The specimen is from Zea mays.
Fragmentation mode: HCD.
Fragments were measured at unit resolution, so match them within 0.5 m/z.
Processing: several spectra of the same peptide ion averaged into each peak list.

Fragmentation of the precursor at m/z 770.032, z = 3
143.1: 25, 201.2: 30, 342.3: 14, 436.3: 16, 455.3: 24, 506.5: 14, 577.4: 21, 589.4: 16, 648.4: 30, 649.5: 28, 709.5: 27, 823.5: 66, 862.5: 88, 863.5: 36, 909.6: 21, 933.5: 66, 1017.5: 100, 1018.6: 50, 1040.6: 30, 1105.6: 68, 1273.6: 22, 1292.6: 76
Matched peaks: 1017.5 = y(8); 143.1 = b(2) +AA; 577.4 = b(6); 862.5 = b(8) +WV; 933.5 = b(9) +A; 1105.6 = b(11) +GD; 1273.6 = b(13)-18; 863.5 = b(8) M+1; 1018.6 = y(8) M+1
Ranking:
1) AAAEHPWVAGDEGPVPEFIC[Carbamidomethyl]R, 0.90
Modified residues: carbamidomethylation on C20
Formula: C103H150N28O31S
Calculated monoisotopic mass: 2307.0743 Da
Explained intensity: 55%
Bond coverage: 6 of 20